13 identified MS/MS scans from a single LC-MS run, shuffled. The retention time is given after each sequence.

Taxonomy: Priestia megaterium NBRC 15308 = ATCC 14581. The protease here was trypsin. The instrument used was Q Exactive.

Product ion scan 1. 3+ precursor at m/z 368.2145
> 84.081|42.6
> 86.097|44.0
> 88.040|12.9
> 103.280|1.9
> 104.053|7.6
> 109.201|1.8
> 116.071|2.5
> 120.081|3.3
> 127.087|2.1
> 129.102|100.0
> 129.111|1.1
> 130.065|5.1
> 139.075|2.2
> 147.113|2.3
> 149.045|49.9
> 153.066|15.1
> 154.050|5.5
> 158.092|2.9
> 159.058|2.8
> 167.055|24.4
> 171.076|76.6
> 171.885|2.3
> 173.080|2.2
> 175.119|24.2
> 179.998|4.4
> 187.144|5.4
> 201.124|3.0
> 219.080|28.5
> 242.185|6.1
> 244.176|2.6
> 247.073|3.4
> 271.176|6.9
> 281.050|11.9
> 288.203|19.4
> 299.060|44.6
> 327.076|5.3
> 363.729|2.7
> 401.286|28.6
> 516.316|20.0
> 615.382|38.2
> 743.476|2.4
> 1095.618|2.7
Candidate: DMLKVDILR
ID confidence: firm
Alternative assignments: none
Explained peaks:
86.097  imm L/I
84.081  imm K-NH3
615.382  y5
401.286  y3
219.080  a2
175.119  y1
516.316  y4
288.203  y2
88.040  a1
104.053  imm M
271.176  y2-NH3
247.073  b2
158.092  y1-NH3
363.729  y6-NH3^2
743.476  y6
Retention time: 64.3 min

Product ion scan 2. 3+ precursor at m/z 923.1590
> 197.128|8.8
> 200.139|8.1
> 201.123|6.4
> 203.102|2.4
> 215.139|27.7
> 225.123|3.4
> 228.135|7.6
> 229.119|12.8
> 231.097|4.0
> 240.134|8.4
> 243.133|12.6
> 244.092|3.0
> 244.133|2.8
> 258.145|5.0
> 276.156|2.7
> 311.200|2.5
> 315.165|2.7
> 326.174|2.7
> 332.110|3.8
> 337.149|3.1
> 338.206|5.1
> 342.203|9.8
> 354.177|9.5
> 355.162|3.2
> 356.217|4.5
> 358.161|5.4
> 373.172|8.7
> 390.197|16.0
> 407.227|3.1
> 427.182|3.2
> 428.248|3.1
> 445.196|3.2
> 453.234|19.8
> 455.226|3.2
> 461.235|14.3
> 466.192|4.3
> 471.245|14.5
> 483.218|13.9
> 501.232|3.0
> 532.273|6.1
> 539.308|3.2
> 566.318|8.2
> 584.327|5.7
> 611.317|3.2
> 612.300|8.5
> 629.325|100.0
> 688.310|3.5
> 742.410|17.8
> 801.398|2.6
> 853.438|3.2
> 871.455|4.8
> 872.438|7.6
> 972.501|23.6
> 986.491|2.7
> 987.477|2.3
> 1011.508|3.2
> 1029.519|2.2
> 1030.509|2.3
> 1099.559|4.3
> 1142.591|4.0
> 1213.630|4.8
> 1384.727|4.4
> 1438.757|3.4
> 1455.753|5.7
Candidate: EIIDLLDDTLKDAINITEIPAANEK
ID confidence: firm
Alternative assignments: none
Explained peaks:
629.325  y6
215.139  a2
972.501  y9
453.234  b4-H2O
742.410  y7
390.197  y3
471.245  b4
461.235  y4
483.218  int PAANE
229.119  int ID
243.133  b2
342.203  int IID
354.177  int PAAN
373.172  y3-NH3
612.300  y6-NH3
240.134  int PAA
566.318  b5-H2O
200.139  int IN-CO
228.135  int IN
201.123  int ID-CO
532.273  y5
1455.753  b13
584.327  b5
338.206  b3-H2O
258.145  y2-H2O
871.455  y8
356.217  b3
1384.727  b12
231.097  int TE
332.110  int DDT
225.123  b2-H2O
853.438  y8-H2O
611.317  y6-H2O
428.248  int LKDA
244.092  int NE
276.156  y2
315.165  y6^2
203.102  int TE-CO
Retention time: 109.2 min

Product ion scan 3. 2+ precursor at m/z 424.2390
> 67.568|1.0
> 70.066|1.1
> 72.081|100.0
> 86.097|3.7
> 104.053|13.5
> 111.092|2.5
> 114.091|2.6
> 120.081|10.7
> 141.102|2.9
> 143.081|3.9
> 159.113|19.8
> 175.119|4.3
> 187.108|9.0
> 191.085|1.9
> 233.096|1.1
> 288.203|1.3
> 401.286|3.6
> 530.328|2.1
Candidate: VSMELLR
ID confidence: firm
Alternative assignments: none
Explained peaks:
72.081  imm V
159.113  a2
104.053  imm M
187.108  b2
175.119  y1
86.097  imm L/I
401.286  y3
530.328  y4
288.203  y2
Retention time: 47.6 min

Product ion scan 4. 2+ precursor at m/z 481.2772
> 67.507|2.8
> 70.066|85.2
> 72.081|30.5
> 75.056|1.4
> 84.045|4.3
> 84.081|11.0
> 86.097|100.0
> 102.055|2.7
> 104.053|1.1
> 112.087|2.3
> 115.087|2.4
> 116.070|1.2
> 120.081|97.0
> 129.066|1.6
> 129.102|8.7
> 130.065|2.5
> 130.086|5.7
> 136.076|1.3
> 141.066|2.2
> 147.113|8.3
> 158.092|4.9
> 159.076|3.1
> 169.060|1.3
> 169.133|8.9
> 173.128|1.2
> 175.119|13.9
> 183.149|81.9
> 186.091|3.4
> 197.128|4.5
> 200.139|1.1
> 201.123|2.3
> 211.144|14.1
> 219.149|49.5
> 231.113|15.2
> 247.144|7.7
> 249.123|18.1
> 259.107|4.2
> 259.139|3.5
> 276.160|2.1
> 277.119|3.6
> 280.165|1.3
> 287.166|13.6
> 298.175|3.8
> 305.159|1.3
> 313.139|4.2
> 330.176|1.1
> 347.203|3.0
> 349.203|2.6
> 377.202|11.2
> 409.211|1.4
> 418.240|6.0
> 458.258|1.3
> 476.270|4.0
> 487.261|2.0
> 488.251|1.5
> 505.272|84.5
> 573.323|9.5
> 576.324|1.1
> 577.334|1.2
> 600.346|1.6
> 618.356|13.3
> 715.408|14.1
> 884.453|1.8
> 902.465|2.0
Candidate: VFPISAATR
ID confidence: firm
Alternative assignments: none
Explained peaks:
86.097  imm L/I
120.081  imm F
70.066  imm P
505.272  y5
183.149  int PI-CO
219.149  a2
72.081  imm V
211.144  int PI
715.408  y7
175.119  y1
618.356  y6
247.144  b2
418.240  y4
158.092  y1-NH3
298.175  int PIS
259.139  y2-NH3
159.076  int SA
347.203  y3
349.203  y7-H2O^2
112.087  imm R-NH3
201.123  int IS
141.066  int SA-H2O
487.261  y5-H2O
600.346  y6-H2O
488.251  y5-NH3
280.165  int PIS-H2O
173.128  int IS-CO
330.176  y3-NH3
Retention time: 41.9 min

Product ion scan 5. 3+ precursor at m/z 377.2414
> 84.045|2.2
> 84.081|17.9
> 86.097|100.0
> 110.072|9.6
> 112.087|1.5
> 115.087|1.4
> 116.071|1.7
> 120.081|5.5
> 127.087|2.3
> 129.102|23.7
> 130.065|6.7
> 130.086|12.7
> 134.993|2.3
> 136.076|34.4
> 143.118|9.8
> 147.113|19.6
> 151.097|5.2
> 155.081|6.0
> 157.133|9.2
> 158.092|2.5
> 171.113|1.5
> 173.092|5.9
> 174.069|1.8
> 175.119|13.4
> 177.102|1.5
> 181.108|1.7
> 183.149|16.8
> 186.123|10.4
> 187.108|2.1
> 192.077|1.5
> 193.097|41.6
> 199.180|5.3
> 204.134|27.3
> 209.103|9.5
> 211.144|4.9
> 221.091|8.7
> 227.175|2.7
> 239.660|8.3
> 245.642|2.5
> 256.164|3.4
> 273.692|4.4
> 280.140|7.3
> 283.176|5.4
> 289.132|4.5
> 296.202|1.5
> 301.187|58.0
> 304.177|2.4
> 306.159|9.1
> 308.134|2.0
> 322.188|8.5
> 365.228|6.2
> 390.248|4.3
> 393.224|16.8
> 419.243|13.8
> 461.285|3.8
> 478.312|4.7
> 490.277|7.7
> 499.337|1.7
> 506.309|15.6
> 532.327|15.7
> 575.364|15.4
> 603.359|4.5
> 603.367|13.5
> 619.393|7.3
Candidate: IAHAILPIPGK
ID confidence: firm
Alternative assignments: none
Explained peaks:
86.097  imm L/I
301.187  y3
204.134  y2
129.102  y1-H2O
147.113  y1
84.081  imm K-NH3
393.224  b4
183.149  int LP-CO
506.309  b5
130.086  y1-NH3
186.123  y2-H2O
110.072  imm H
209.103  int AH
157.133  a2
322.188  b3
280.140  int AHA
619.393  b6
365.228  a4
155.081  int PG
283.176  y3-H2O
199.180  int IL-CO
151.097  y3^2
211.144  int LP
478.312  a5
256.164  y5^2
227.175  int IL
304.177  b3-H2O
127.087  int PG-CO
187.108  y2-NH3
181.108  int AH-CO
Retention time: 40.6 min

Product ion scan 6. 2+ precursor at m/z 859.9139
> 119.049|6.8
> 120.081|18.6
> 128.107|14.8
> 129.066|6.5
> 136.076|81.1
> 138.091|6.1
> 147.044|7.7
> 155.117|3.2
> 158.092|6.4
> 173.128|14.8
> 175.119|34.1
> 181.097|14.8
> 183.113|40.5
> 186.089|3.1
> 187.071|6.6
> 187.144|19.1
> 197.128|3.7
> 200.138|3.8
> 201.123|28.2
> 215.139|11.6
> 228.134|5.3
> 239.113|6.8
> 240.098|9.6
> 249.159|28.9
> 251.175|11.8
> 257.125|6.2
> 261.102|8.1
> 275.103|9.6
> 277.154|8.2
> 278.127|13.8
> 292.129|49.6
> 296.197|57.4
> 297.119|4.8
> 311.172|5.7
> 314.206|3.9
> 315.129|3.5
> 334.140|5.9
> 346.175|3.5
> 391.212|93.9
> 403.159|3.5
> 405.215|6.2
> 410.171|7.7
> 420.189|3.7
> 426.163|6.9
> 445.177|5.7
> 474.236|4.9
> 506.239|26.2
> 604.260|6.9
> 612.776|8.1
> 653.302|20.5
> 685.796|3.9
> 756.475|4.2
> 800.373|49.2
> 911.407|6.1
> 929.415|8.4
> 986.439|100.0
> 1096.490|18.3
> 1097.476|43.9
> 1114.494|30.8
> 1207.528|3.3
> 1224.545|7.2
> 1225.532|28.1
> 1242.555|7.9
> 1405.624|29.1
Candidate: VTIYQQGEFFDLCR
ID confidence: firm
Alternative assignments: none
Explained peaks:
986.439  y8
391.212  y3
136.076  imm Y
296.197  b3-H2O
292.129  int YQ
800.373  y6
1097.476  y9-NH3
183.113  b2-H2O
175.119  y1
1114.494  y9
1405.624  y11
249.159  int IY-CO
201.123  b2
1225.532  y10-NH3
506.239  y4
653.302  y5
187.144  int TI-CO
120.081  imm F
1096.490  y9-H2O
173.128  a2
278.127  y2
215.139  int TI
929.415  y7
277.154  int IY
261.102  y2-NH3
612.776  y10-H2O^2
1242.555  y10
410.171  int FFD
1224.545  y10-H2O
187.071  int GE
158.092  y1-NH3
405.215  int IYQ
257.125  int QQ
911.407  y7-H2O
334.140  int GEF
297.119  int QGE-H2O
314.206  b3
420.189  int YQQ
197.128  int TI-H2O
315.129  int QGE
186.089  int QG
Retention time: 96.9 min

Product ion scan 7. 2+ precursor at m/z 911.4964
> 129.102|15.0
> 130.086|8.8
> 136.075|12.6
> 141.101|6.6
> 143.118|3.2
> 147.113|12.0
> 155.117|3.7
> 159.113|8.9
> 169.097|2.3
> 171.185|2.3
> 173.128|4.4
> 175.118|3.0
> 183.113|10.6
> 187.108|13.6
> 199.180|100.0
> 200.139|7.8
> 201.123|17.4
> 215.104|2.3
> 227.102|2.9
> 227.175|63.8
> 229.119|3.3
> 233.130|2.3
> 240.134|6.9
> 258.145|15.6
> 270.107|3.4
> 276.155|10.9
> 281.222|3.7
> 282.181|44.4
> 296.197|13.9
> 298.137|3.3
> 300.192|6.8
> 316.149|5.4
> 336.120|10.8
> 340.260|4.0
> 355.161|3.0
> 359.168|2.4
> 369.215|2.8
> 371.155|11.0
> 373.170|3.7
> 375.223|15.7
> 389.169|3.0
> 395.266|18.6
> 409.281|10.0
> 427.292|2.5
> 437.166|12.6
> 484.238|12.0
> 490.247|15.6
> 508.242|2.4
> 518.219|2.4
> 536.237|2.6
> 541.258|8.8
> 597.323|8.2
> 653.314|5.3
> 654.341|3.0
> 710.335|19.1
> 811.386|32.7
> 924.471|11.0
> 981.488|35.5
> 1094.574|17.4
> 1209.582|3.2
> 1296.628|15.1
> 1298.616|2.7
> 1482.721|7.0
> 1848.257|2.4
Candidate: LIISVSDLGITGYDVEK
ID confidence: firm
Alternative assignments: none
Explained peaks:
199.180  a2
227.175  b2
282.181  int ISV-H2O
981.488  y9
811.386  y7
710.335  y6
201.123  int IS
1094.574  y10
375.223  y3
490.247  y4
258.145  y2-H2O
1296.628  y12
129.102  y1-H2O
187.108  int SV
437.166  int TGYD
136.075  imm Y
147.113  y1
924.471  y8
276.155  y2
336.120  int GYD
183.113  int IS-H2O
409.281  b4-H2O
159.113  int SV-CO
130.086  y1-NH3
1482.721  y14
300.192  int ISV
316.149  int SDL
653.314  y5
173.128  int IS-CO
340.260  b3
373.170  int SDLG
229.119  int DL
389.169  int SVSD
427.292  b4
215.104  int DV
169.097  int SV-H2O
Retention time: 98.7 min

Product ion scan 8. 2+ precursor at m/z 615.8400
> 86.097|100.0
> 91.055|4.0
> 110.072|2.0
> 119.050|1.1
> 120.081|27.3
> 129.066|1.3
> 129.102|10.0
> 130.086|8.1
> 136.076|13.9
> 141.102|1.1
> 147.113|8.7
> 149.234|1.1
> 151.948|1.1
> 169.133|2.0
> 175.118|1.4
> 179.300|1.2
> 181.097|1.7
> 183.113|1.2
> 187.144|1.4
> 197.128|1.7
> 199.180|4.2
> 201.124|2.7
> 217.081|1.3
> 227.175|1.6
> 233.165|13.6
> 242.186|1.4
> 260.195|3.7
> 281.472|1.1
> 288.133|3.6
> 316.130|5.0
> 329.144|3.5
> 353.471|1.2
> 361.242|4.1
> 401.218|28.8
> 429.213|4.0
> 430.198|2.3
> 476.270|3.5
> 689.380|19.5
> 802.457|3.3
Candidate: (-17.03)-QGFILGGVDTLK
ID confidence: firm
Alternative assignments: none
Explained peaks:
86.097  imm L/I
401.218  a4
120.081  imm F
689.380  y7
129.102  y1-H2O
147.113  y1
130.086  y1-NH3
316.130  b3
199.180  int IL-CO
361.242  y3
429.213  b4
260.195  y2
288.133  a3
329.144  int GGVD
476.270  y4
802.457  y8
227.175  int IL
242.186  y2-H2O
217.081  int DT
Retention time: 101.7 min

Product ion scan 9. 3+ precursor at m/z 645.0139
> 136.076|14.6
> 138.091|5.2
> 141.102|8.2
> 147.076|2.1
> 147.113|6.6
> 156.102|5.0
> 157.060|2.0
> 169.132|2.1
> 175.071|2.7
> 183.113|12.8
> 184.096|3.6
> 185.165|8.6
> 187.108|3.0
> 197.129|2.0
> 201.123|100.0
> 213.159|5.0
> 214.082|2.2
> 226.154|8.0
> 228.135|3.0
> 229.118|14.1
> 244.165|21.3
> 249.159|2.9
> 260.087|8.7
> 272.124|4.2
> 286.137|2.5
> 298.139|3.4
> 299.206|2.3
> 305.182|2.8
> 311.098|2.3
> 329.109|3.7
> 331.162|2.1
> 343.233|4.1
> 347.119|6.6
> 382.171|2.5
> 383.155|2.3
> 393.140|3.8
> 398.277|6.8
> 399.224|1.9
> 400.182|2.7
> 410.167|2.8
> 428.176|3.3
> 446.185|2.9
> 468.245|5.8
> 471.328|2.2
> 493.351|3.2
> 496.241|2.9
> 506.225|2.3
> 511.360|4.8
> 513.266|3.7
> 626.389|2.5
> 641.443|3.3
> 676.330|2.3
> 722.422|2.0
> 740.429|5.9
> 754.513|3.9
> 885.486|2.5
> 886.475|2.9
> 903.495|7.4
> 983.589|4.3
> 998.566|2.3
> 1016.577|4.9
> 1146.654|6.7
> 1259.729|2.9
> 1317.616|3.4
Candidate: DLSSGDVLYNDLGLKVPK
ID confidence: firm
Alternative assignments: none
Explained peaks:
201.123  a2
244.165  y2
136.076  imm Y
229.118  b2
260.087  int SGD
185.165  int VL-CO
226.154  y2-H2O
398.277  int GLKV
1146.654  y10
347.119  int SSGD
147.113  y1
213.159  int VL
983.589  y9
272.124  int GDV
343.233  y3
754.513  y7
393.140  int YND
298.139  b3-H2O
1259.729  y11
175.071  int SS
400.182  int NDLG
286.137  int DLG
299.206  int GLK
506.225  int LYND
471.328  y4
169.132  int VP-CO
147.076  int SS-CO
157.060  int SS-H2O
197.129  int VP
399.224  int DLGL
Retention time: 93.0 min

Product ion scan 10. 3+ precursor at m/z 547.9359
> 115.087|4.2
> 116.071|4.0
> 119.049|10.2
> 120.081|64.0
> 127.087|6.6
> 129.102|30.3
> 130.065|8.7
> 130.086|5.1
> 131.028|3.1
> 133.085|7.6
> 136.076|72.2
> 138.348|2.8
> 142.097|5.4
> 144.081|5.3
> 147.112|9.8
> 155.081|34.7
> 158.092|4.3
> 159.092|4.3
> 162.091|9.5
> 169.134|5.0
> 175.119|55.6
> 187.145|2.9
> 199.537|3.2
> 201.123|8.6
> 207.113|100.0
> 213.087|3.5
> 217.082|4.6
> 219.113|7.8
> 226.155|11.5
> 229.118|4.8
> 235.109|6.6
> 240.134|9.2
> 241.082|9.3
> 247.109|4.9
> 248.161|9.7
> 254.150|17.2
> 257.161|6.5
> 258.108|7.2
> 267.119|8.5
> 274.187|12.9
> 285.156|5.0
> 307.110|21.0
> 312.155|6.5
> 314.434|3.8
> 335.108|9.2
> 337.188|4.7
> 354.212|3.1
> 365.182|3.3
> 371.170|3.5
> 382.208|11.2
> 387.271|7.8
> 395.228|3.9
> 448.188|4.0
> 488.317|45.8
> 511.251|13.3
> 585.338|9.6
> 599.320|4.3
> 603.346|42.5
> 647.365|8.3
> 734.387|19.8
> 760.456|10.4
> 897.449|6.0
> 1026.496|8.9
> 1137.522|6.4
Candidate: SFPGVQEYMDTIVR
ID confidence: firm
Alternative assignments: none
Explained peaks:
207.113  a2
136.076  imm Y
120.081  imm F
175.119  y1
488.317  y4
603.346  y5
155.081  int PG
734.387  y6
254.150  int PGV
511.251  int PGVQE
274.187  y2
382.208  int PGVQ
585.338  y5-H2O
1026.496  y8
387.271  y3
258.108  int QE
127.087  int PG-CO
235.109  b2
257.161  y2-NH3
1137.522  y9-NH3
897.449  y7
285.156  int GVQ
217.082  int DT
158.092  y1-NH3
371.170  b4-H2O
Retention time: 96.4 min

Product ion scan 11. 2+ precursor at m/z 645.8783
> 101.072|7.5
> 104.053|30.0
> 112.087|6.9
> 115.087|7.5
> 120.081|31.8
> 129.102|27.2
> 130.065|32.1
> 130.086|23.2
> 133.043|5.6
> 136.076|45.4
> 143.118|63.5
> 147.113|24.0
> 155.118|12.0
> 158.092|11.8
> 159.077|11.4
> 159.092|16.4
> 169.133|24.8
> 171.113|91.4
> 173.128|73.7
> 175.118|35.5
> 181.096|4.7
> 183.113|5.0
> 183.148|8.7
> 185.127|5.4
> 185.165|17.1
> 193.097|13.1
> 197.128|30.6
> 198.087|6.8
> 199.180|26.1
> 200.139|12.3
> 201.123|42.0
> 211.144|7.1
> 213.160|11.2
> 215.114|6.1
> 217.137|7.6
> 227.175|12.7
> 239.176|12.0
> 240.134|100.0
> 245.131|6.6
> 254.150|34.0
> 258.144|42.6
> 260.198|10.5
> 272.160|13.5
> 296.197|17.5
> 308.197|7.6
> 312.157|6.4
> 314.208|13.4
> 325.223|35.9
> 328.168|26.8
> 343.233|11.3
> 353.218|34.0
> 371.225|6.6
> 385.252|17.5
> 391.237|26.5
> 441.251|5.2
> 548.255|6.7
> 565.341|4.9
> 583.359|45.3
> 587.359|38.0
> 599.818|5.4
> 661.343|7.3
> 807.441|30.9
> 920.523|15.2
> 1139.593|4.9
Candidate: VASLIGYPVMLK
ID confidence: firm
Alternative assignments: none
Explained peaks:
240.134  b3-H2O
171.113  b2
173.128  int SL-CO
143.118  a2
136.076  imm Y
258.144  b3
201.123  int SL
587.359  y5
254.150  int ASL-H2O
353.218  b4-H2O
807.441  y7
197.128  int PV
104.053  imm M
129.102  y1-H2O
328.168  int PVM
391.237  y3
199.180  int LI-CO
169.133  int PV-CO
147.113  y1
130.086  y1-NH3
296.197  int SLI-H2O
920.523  y8
272.160  int ASL
314.208  int SLI
227.175  int LI
159.077  int AS
343.233  a4
260.198  y2
217.137  int ML-CO
371.225  b4
245.131  int ML
441.251  int PVML
183.113  int SL-H2O
Retention time: 86.7 min

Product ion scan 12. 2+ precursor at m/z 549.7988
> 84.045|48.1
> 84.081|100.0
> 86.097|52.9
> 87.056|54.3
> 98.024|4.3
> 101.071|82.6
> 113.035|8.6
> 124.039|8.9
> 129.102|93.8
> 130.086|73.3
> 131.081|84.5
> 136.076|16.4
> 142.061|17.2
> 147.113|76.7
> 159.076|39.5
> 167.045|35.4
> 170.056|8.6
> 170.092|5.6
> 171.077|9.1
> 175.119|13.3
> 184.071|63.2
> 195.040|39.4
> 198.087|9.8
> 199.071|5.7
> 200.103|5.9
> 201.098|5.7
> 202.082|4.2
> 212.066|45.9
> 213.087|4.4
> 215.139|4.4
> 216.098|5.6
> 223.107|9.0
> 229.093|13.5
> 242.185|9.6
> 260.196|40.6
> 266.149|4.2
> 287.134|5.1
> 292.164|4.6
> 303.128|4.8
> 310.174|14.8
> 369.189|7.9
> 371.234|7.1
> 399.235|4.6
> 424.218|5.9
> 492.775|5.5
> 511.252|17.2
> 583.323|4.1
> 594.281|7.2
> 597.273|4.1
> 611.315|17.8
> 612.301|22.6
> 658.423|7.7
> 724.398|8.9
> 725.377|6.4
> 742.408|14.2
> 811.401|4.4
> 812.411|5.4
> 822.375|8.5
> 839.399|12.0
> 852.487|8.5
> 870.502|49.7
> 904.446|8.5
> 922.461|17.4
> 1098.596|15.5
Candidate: NNPDRLELK
ID confidence: firm
Alternative assignments: none
Explained peaks:
84.081  imm K-NH3
129.102  y1-H2O
147.113  y1
130.086  y1-NH3
87.056  a1
86.097  imm L/I
870.502  y7
84.045  imm E-H2O
212.066  b2-NH3
260.196  y2
611.315  int PDRLE
229.093  b2
839.399  b7
242.185  y2-H2O
724.398  int PDRLEL
822.375  b7-NH3
852.487  y7-H2O
369.189  int PDR
658.423  y5
201.098  a2
492.775  y8^2
399.235  int RLE
811.401  a7
597.273  b5
Retention time: 19.2 min

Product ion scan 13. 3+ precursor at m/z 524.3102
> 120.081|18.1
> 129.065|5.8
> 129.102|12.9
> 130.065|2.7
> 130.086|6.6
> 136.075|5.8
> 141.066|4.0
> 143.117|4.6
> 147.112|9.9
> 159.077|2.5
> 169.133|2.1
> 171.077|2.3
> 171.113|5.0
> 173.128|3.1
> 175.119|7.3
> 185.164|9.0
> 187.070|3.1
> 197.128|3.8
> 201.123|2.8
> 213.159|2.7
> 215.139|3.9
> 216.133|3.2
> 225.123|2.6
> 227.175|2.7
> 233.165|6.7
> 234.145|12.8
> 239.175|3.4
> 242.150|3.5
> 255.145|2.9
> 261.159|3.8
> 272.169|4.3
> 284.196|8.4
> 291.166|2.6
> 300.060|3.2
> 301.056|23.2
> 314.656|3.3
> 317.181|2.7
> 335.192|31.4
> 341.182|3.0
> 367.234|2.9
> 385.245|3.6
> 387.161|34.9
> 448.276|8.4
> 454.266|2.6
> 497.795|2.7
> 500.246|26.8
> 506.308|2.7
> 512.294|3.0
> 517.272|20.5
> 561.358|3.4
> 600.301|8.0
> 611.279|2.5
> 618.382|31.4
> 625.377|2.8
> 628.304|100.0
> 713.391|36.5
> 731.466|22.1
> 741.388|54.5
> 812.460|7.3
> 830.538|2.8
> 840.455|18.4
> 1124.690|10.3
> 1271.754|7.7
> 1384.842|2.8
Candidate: RDDLQIVLGLITSK
ID confidence: firm
Alternative assignments: none
Explained peaks:
628.304  b5
741.388  b6
713.391  a6
387.161  b3
618.382  y6
335.192  y3
500.246  b4
731.466  y7
840.455  b7
129.102  y1-H2O
234.145  y2
147.112  y1
185.164  int IV-CO
448.276  y4
284.196  int LGL
812.460  a7
130.086  y1-NH3
171.113  int LG
143.117  int LG-CO
215.139  int IT
197.128  int IT-H2O
385.245  int GLIT
242.150  int LQ
561.358  y5
314.656  b5^2
216.133  y2-H2O
830.538  y8
213.159  int IV
317.181  y3-H2O
227.175  int LI
611.279  b5-NH3
Retention time: 100.2 min